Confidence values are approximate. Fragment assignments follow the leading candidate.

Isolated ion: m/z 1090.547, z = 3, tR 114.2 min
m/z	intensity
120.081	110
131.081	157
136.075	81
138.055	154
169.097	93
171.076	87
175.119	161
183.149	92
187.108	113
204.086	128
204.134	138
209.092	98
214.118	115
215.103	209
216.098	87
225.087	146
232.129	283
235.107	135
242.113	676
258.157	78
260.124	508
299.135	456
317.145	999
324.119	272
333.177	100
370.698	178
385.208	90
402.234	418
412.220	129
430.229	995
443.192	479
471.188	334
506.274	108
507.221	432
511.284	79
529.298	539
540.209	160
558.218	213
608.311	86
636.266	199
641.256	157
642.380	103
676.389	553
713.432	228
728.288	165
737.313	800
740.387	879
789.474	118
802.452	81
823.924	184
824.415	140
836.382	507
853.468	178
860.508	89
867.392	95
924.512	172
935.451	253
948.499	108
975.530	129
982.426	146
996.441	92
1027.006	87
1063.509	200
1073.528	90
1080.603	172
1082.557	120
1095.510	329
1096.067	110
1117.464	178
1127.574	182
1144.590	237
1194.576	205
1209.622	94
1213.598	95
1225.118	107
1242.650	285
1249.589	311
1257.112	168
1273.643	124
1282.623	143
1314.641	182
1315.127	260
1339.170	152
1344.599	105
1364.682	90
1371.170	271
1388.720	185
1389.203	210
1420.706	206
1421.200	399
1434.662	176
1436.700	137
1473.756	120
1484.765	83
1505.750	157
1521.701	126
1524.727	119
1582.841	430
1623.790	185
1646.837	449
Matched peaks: 131.081 -> a1, 136.075 -> immonium Y, 175.119 -> y1, 214.118 -> int NV, 232.129 -> a2, 235.107 -> int YA, 242.113 -> b2-H2O, 258.157 -> y2-CH4SO, 260.124 -> b2, 299.135 -> b3-H2O, 317.145 -> b3, 370.698 -> y6^2, 402.234 -> a4, 412.220 -> b4-H2O, 430.229 -> b4, 506.274 -> y4, 511.284 -> b5-H2O, 529.298 -> b5, 642.380 -> b6, 676.389 -> y6-CH4SO, 740.387 -> y6, 789.474 -> y7-CH4SO, 823.924 -> y14^2, 853.468 -> y7, 860.508 -> y8-CH4SO, 924.512 -> y8, 1063.509 -> b20^2, 1127.574 -> y20^2, 1144.590 -> y10, 1213.598 -> y22^2, 1225.118 -> y23-CH4SO^2, 1257.112 -> y23^2, 1273.643 -> b13, 1282.623 -> y24-CH4SO^2, 1314.641 -> y24^2, 1339.170 -> y25-CH4SO^2, 1371.170 -> y25^2, 1420.706 -> y26^2, 1421.200 -> y26^2 isotope, 1436.700 -> y12, 1473.756 -> y28-CH4SO^2, 1505.750 -> y28^2, 1524.727 -> b15, 1582.841 -> y14-CH4SO, 1623.790 -> b16, 1646.837 -> y14
Candidates, best first:
* (cam)-TTGIVLDSGDGVTHNVPIYEGYALPHAIM(ox)R	0.70

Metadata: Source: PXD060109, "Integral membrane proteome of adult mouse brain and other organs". Derived from Mus musculus. The sample: genotype: wild type; material: bladder; extract: integral membrane fraction (carbonate-extracted); time: adult. Cleaved with trypsin.